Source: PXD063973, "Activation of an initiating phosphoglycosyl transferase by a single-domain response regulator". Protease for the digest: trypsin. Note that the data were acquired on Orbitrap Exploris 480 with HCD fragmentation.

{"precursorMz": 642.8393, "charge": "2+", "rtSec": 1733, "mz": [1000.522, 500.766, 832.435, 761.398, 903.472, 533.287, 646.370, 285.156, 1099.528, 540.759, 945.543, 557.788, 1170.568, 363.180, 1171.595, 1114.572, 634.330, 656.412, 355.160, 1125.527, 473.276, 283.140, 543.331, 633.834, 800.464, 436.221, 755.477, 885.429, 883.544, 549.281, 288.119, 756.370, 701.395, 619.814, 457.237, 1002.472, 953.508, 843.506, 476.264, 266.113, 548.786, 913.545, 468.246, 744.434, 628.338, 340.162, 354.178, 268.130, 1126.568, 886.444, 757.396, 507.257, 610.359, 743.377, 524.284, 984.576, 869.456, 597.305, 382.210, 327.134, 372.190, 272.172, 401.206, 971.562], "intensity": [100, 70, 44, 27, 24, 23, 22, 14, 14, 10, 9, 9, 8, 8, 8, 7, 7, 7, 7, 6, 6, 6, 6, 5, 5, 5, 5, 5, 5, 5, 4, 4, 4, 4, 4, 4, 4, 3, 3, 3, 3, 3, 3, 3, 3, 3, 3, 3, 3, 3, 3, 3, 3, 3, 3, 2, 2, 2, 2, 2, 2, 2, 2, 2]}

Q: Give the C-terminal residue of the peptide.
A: Arginine, written R.

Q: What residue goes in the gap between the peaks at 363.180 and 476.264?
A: Difference 113.084, in line with leucine or isoleucine (L/I) (residue mass 113.084).

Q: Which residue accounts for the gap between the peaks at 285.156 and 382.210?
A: The interval measures 97.054 and matches proline (P), residue mass 97.053.

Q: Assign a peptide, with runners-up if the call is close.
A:
1. GLNPAADLGLGMR, firm

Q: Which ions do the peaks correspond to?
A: 268.130 b3-NH3 | 283.140 int NPA | 285.156 b3 | 354.178 int NPAA | 355.160 int PAAD | 363.180 y3 | 382.210 b4 | 436.221 b5-NH3 | 468.246 int PAADL | 476.264 y4 | 500.766 y10++ | 507.257 b6-NH3 | 524.284 b6 | 533.287 y5 | 548.786 y11-H2O++ | 557.788 y11++ | 633.834 parent-H2O++ | 634.330 parent-NH3++ | 646.370 y6 | 761.398 y7 | 832.435 y8 | 886.444 y9-NH3 | 903.472 y9 | 1000.522 y10 | 1114.572 y11
Likely interfering peptide: SAELQVLGLTPR, 2+, precursor 642.37. Ions: 272.172 y2 | 288.119 b3 | 401.206 b4 | 656.412 y6 | 755.477 y7